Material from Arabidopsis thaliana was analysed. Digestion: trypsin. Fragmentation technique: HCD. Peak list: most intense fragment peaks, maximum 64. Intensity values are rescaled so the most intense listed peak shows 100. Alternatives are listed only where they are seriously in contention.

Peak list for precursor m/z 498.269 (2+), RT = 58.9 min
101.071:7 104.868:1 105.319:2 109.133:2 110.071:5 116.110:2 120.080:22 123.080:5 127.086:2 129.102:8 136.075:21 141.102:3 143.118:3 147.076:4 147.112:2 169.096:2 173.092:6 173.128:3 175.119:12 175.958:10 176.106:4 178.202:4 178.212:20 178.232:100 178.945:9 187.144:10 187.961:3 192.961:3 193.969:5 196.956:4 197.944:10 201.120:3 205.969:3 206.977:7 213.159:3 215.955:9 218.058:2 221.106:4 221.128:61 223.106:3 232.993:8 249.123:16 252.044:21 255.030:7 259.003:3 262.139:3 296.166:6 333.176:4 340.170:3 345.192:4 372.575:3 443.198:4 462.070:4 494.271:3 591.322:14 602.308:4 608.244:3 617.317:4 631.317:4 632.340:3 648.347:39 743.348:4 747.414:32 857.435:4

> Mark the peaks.
imm. F 120.080
y(1) 175.119
a(2) 221.128
b(2) 249.123
y(5)++ 296.166
y(4) 494.271
y(5) 591.322
y(6)-NH3 631.317
y(6) 648.347
y(7) 747.414

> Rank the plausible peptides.
TFVGPAFTR (confidence 99%)